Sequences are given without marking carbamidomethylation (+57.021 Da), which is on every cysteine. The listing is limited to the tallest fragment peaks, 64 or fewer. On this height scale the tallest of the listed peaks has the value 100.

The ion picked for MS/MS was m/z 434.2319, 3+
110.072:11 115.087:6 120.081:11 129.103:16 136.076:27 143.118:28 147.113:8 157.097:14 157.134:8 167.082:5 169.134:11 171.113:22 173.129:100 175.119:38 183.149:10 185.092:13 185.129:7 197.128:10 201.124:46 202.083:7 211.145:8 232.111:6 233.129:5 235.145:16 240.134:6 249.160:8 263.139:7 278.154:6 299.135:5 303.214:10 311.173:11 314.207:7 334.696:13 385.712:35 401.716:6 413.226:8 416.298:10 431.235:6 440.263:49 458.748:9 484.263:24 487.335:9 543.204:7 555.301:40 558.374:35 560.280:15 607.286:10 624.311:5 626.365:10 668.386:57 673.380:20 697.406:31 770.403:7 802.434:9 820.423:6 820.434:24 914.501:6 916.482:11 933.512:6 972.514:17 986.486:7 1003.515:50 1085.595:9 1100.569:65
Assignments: 175.119 is y(1); 303.214 is y(2); 416.298 is y(3); 487.335 is y(4); 558.374 is y(5); 802.434 is y(7); 916.482 is y(8); 458.748 is y(8)^2; 1003.515 is y(9); 1100.569 is y(10); 201.124 is b(2); 986.486 is y(9)-17; 173.129 is a(2); 299.135 is int(PSN); 543.204 is int(PSNED)
Putative peptide: LSPSNEDAAIKR
Match confidence: 99%
Chemical formula: C54H93N17O20
Theoretical neutral mass: 1299.6783 Da
Bond coverage: 9 of 11
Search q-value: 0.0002
From protein: Protein kinase domain-containing protein (SMACR_04408, A0A8S8ZN98)
Measured neutral mass: 1299.674 Da
Order taken from the database: L1-S2, E6-D7

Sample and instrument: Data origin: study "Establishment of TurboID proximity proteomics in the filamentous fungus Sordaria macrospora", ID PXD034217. The sample was sourced from Sordaria macrospora. Experimental condition: material: mycelium; medium: Sordaria Westergaard's medium with 50 nM biotin and 40 mg/L arginine; time: 4 days growth; treatment: biotin boost 10 µM, 30 min; extract: biotin affinity purification (Strep-Tactin). Protease used: trypsin. Spectrometer: Q Exactive HF. The software merged each recognised isotope cluster into one peak at charge 1.